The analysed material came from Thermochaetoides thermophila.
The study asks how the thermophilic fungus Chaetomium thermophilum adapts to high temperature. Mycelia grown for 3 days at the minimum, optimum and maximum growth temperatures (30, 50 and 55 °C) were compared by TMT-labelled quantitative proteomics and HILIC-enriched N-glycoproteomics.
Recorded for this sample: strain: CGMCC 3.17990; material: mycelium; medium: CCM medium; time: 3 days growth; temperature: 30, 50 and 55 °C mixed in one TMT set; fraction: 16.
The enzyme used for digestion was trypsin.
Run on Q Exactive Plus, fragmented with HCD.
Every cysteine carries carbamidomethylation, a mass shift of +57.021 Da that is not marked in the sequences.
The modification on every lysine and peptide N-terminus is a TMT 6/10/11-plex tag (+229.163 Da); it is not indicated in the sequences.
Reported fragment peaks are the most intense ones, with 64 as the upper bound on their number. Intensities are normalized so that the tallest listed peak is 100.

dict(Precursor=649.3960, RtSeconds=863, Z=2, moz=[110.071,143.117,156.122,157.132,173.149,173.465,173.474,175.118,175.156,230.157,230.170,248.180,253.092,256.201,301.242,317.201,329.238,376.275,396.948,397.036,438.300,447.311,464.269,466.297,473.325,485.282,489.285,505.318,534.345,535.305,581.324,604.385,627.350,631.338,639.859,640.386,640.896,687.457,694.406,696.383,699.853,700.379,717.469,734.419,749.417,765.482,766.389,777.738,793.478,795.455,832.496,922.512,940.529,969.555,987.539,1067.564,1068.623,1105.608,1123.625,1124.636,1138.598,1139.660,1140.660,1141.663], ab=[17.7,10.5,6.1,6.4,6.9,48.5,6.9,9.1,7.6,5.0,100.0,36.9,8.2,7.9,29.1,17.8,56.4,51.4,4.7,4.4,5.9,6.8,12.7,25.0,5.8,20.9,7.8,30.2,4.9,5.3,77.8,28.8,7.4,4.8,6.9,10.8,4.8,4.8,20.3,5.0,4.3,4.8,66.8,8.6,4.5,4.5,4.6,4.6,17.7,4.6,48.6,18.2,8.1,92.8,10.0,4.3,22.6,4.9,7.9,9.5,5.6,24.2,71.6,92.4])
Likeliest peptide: VHDLVEK 99%
Molecular formula: C53[13C]8H102N12[15N]2O16
Error: -2.5 ppm
Bond coverage: 6 of 6
From protein: leucine--tRNA ligase (CTHT_0067600, G0SGU5)
Neutral mass: 1296.777 Da
Order not shown by the fragments: none
Ion assignments:
imm. H	110.071
intact tag	230.170
internal-HD	253.092
a1	301.242
b1	329.238
y1	376.275
a2	438.300
b2	466.297
y6²⁺	485.282
y2	505.318
b3	581.324
y3	604.385
precursor-H2O²⁺	640.386
b4	694.406
y4	717.469
a5	765.482
b5	793.478
y5	832.496
b6	922.512
y6	969.555